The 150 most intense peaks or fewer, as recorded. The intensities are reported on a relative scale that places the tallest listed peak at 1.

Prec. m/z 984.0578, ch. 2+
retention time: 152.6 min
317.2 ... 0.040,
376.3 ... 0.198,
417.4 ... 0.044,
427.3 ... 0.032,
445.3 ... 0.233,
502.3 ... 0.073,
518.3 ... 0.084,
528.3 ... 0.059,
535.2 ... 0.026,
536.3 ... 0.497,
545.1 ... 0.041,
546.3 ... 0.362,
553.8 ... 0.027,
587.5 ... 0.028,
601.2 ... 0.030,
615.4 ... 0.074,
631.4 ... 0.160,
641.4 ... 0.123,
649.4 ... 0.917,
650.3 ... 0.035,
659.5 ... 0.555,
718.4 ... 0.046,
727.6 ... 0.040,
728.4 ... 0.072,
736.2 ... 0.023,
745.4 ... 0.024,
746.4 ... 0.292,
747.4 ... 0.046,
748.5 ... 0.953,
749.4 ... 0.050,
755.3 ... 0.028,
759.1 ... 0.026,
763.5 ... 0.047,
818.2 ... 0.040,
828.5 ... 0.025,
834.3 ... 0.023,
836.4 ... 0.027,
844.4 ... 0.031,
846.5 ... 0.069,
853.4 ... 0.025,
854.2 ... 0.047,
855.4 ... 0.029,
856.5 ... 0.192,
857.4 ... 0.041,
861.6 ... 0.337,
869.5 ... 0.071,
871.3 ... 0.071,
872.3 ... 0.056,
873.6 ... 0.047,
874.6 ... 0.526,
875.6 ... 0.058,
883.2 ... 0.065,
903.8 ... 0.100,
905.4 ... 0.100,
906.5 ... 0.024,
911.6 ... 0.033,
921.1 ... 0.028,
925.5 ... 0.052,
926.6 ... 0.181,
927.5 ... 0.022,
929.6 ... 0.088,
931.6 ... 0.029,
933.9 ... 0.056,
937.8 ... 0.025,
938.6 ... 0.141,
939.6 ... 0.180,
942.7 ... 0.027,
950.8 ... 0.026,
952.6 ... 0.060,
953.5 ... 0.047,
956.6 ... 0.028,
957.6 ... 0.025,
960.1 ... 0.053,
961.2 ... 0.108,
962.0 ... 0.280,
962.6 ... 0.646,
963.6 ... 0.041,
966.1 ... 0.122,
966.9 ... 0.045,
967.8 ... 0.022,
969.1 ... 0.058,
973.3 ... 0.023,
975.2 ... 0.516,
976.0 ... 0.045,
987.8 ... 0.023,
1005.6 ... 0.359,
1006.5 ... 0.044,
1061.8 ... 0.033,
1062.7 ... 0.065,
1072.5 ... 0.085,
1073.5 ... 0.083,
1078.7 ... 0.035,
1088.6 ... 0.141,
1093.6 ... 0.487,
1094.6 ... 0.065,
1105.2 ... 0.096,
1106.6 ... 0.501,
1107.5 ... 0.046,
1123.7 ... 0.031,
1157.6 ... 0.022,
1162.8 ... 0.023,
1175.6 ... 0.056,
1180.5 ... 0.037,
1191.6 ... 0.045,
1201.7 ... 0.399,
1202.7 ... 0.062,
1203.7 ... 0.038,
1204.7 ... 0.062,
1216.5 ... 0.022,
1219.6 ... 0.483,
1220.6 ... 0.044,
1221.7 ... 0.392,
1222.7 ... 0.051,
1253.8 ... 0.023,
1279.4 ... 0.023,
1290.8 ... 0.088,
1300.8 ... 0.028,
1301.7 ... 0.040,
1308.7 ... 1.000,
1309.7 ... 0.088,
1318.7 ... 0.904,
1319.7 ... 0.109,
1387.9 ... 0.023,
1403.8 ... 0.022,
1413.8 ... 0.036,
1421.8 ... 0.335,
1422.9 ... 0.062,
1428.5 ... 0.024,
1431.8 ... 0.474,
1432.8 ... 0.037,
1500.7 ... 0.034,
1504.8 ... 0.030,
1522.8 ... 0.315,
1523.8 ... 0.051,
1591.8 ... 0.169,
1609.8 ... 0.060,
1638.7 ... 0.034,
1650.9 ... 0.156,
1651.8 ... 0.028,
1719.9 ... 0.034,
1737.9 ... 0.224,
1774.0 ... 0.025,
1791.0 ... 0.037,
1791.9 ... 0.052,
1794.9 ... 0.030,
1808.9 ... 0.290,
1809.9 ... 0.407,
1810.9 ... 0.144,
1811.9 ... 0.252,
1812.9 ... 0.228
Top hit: (tmt)-SQTLSQMTIVLC(cam)K(tmt) - 0.99
PTMs: a TMT 6/10/11-plex tag on the N-terminus, carbamidomethylation on C12 and a TMT 6/10/11-plex tag on K13
Elemental formula: C79[13C]8H153N19[15N]2O25S2
Bond coverage: 12 of 12
From protein: Protein FAM114A2 (FAM114A2, Q9NRY5)
Residues: 414-426
Fragment ions: 317.2 (b1); 376.3 (y1); 417.4 (a2); 427.3 (b2-H2O); 445.3 (b2); 518.3 (a3 or y2-H2O); 528.3 (b3-H2O); 536.3 (y2); 546.3 (b3); 631.4 (a4 or y3-H2O); 641.4 (b4-H2O); 649.4 (y3); 650.3 (y3 isotope); 659.5 (b4); 718.4 (a5); 728.4 (b5-H2O); 746.4 (b5); 747.4 (b5 isotope); 748.5 (y4); 749.4 (y4 isotope); 846.5 (a6); 856.5 (b6-H2O); 861.6 (y5); 874.6 (b6); 875.6 (b6 isotope); 962.6 (y6); 963.6 (y6 isotope); 975.2 (precursor-H2O²⁺); 1005.6 (b7); 1006.5 (b7 isotope); 1088.6 (b8-H2O); 1093.6 (y7); 1094.6 (y7 isotope); 1106.6 (b8); 1107.5 (b8 isotope); 1201.7 (b9-H2O); 1204.7 (y8-NH3); 1219.6 (b9); 1220.6 (b9 isotope); 1221.7 (y8); 1222.7 (y8 isotope); 1290.8 (y9-H2O or a10); 1300.8 (b10-H2O); 1301.7 (b10-NH3); 1308.7 (y9); 1309.7 (y9 isotope); 1318.7 (b10); 1319.7 (b10 isotope); 1413.8 (b11-H2O); 1421.8 (y10); 1422.9 (y10 isotope); 1431.8 (b11); 1432.8 (b11 isotope); 1504.8 (y11-H2O); 1522.8 (y11); 1523.8 (y11 isotope); 1591.8 (b12); 1650.9 (y12); 1651.8 (y12 isotope)

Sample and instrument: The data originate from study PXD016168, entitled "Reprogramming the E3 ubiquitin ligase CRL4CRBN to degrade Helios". Sample: Homo sapiens. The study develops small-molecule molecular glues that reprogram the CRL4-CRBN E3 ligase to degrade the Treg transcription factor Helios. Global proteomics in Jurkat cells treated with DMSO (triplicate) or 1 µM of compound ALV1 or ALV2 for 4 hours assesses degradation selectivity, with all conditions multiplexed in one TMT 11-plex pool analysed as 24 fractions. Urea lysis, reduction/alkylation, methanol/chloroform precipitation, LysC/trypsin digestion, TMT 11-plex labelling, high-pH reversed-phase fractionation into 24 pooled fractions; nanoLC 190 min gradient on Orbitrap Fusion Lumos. Digestion enzyme: trypsin. MS2 spectra: CID, acquired on Orbitrap Fusion Lumos. Fragment tolerance: 0.5 m/z.